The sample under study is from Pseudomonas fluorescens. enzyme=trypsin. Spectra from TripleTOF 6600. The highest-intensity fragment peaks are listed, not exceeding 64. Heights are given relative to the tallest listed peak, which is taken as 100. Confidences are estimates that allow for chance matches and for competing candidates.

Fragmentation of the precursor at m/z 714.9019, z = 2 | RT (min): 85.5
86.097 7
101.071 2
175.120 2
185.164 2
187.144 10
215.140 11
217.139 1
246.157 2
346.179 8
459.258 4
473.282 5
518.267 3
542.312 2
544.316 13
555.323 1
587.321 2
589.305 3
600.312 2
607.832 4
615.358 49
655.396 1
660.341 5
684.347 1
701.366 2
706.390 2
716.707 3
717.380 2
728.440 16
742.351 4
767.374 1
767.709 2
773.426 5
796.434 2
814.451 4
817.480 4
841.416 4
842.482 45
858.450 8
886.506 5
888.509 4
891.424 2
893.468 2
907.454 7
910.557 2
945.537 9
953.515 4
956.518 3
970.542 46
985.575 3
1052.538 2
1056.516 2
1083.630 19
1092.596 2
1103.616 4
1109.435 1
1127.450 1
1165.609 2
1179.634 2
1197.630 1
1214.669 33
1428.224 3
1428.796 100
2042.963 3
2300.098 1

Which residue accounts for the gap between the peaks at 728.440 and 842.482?
Gap of 114.042 observed, consistent with residue mass 114.043 for asparagine (N).

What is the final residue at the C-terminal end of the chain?
R = arginine.

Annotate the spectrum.
86.097 = L/I immonium, 101.071 = Q immonium, 175.120 = y1, 187.144 = a2, 215.140 = b2, 246.157 = y2, 346.179 = b3, 459.258 = b4, 473.282 = y4, 542.312 = y10++, 544.316 = y5, 587.321 = b5, 607.832 = y11++, 615.358 = y6, 684.347 = b6-NH3, 701.366 = b6, 706.390 = parent-NH3++, 728.440 = y7, 796.434 = b7-H2O, 814.451 = b7, 842.482 = y8, 953.515 = y9-NH3, 956.518 = b9, 970.542 = y9, 1052.538 = b10-H2O, 1083.630 = y10, 1197.630 = y11-NH3, 1214.669 = y11, 1428.796 = parent

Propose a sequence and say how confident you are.
TIMLQNIAANIAR
ID confidence: confident